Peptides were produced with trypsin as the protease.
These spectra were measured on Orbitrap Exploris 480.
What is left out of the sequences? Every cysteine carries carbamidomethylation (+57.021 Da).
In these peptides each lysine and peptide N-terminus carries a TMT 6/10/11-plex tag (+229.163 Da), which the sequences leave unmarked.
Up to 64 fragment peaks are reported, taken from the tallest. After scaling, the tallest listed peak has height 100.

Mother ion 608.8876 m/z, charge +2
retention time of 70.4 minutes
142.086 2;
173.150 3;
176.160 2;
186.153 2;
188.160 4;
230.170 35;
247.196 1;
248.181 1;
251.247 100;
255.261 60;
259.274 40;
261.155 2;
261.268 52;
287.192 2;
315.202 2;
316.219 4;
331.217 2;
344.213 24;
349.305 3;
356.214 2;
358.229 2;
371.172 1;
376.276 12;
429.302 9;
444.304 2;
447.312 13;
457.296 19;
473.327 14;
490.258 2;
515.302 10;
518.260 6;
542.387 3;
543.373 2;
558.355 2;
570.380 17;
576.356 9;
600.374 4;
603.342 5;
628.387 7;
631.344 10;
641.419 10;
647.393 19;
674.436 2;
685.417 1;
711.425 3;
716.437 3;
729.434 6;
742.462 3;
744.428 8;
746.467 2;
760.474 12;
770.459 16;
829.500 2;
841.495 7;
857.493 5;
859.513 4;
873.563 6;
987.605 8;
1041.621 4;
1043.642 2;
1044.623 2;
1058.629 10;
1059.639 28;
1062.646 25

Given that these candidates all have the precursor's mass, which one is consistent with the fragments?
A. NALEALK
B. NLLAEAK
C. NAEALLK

B, NLLAEAK. The matched b and y ions number 4 for A, 12 for B and 4 for C.

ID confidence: 0.99
Labelled peaks:
  230.17 cleaved tag
  316.22 a1
  344.21 b1
  376.28 y1
  429.30 a2
  447.31 y2
  457.30 b2
  542.39 a3
  570.38 b3
  576.36 y3
  600.37 prec-NH3++
  641.42 b4
  647.39 y4
  742.46 y5-H2O
  760.47 y5
  770.46 b5
  841.50 b6
  873.56 y6